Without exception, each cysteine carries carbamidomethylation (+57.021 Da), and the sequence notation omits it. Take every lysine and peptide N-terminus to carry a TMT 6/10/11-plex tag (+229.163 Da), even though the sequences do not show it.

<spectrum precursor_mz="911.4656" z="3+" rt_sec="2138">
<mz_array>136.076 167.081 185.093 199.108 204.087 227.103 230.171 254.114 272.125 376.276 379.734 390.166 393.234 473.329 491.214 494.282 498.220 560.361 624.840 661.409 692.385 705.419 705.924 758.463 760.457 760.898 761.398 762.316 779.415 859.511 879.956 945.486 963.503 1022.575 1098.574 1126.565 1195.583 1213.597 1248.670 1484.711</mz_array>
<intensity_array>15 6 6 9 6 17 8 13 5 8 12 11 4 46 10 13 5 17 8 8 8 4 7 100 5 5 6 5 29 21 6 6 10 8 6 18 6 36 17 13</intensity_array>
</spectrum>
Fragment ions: y5 = 758.463, y2 = 473.329, b9 = 1213.597, b5 = 779.415, y6 = 859.511, b8 = 1126.565, y3 = 560.361, PE internal = 227.103, y9 = 1248.670, immonium Y = 136.076, b12 = 1484.711, SPS-H2O internal = 254.114, b2 = 494.282, y5++ = 379.734, PEY internal = 390.166, b7 = 963.503, PEYT internal = 491.214, TP internal = 199.108, y1 = 376.276, y4 = 661.409, b4 = 692.385, intact tag = 230.171, y9++ = 624.840, y7 = 1022.575, SP-H2O internal = 167.081, SP internal = 185.093, b9-H2O = 1195.583, b7-H2O = 945.486, b5-H2O = 761.398, a8 = 1098.574, PSSPE internal = 498.220, SPS internal = 272.125, b1 = 393.234
Likeliest peptide: YTPTSPSYSPSSPEYTPTSPK
Confidence: 99%
Close rivals: -
PTMs: only the fixed ones | Molecular formula: C118[13C]8H188N24[15N]2O41 | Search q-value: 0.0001 | Protein match: DNA-directed RNA polymerase subunit (Polr2a, D4A5A6) | Location: 1839-1859 | Organism: Rattus norvegicus | Observed mass: 2731.375 Da

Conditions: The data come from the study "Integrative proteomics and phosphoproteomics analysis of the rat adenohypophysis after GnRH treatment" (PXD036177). The sample was prepared from Rattus norvegicus. The sample: material: adenohypophysis; multiplexed conditions: negative control and GnRH (gonadorelin) treated. The proteins underwent trypsin digestion. Run on Q Exactive HF, fragmented with HCD.